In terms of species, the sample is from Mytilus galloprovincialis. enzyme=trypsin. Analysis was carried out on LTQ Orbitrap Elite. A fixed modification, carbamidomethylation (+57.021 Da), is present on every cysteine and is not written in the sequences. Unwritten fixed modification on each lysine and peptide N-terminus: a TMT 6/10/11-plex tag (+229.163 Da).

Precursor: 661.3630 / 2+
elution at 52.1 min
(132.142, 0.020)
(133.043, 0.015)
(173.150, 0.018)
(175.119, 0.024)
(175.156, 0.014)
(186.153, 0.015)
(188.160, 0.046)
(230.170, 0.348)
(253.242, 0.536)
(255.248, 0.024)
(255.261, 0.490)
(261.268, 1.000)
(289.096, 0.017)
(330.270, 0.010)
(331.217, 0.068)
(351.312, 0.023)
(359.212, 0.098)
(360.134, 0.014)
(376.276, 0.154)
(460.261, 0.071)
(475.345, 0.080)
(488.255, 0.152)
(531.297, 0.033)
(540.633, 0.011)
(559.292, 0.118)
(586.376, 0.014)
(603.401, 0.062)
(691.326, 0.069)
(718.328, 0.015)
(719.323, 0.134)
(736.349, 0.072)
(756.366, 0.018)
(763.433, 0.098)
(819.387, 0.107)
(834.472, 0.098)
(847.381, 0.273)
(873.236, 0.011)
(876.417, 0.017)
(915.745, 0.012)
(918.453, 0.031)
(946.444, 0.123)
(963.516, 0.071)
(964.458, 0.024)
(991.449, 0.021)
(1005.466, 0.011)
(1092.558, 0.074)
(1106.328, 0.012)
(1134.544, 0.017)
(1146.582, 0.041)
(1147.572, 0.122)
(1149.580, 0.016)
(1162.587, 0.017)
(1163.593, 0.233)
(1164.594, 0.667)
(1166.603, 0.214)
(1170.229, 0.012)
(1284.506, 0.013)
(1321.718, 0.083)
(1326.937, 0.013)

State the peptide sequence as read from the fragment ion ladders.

The precursor m/z of 661.3630 at charge 2+ translates to a neutral mass of 1320.711 Da.

y ladder from the C-terminus, baseline water + proton = 19.018:
y1 376.276: +357.258 = K(+229.16)
y2 475.345: +99.069 = V
y3 603.401: +128.056 = Q
y4 763.433: +160.032 = C(+57.02)
y5 834.472: +71.039 = A
y6 963.516: +129.044 = E
Interval from the last y ion to the full peptide (MH+): 358.20 = E with the terminal +229.16

We read the b series from the N-terminus, starting from a proton (1.007):
b1 359.212: +358.205 = E with the terminal +229.16
b2 488.255: +129.043 = E
b3 559.292: +71.037 = A
b4 719.323: +160.031 = C(+57.02)
b5 847.381: +128.058 = Q
b6 946.444: +99.063 = V
From the final b ion to the full peptide (MH+, water subtracted): 357.26 = K(+229.16)

Matched to EEACQVK, 1320.711 Da calc.

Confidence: near certain, 99%
Identified fragments: 133.043 Imm-C(cam); 230.170 whole tag; 331.217 a(1); 359.212 b(1); 360.134 int ACQ; 376.276 y(1); 460.261 a(2); 475.345 y(2); 488.255 b(2); 531.297 a(3); 559.292 b(3); 586.376 y(3)-NH3; 603.401 y(3); 691.326 a(4); 719.323 b(4); 763.433 y(4); 819.387 a(5); 834.472 y(5); 847.381 b(5); 918.453 a(6); 946.444 b(6); 963.516 y(6); 1321.718 p